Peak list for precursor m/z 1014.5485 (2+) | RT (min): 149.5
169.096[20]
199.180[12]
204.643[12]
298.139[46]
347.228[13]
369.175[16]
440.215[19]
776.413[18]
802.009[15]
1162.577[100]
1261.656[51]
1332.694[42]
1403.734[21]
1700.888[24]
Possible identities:
- LLTPAEAAVSALDEATGASLK (prob. 0.90)
Modifications: none | Chemical formula: C88H150N22O32 | Calculated monoisotopic mass: 2027.0787 Da | Error: +1.9 ppm | Intensity explained: 93% | Backbone bonds with an ion: 7 of 20 | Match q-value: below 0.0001 | Protein: ATP citrate synthase (CHLRE_05g241850v5, A0A2K3DSG7) | Residues whose order the peaks leave open: L1-T3, P4-E6, S10-D13, E14-A18, S19-K21
Fragment assignments:
y3 347.228
y8 776.413
y12 1162.577
y13 1261.656
y14 1332.694
y15 1403.734
y18 1700.888
a2 199.180
int PA 169.096
int PAE 298.139
int PAEA 369.175
int PAEAA 440.215

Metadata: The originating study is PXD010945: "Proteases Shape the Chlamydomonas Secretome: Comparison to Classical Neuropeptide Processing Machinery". The biological material was derived from Chlamydomonas reinhardtii. Experimental condition: material: soluble secretome of mating gametes; extract: SDS-PAGE gel slice, tryptic digest. Digestion: trypsin. Analysis was carried out on Orbitrap Fusion.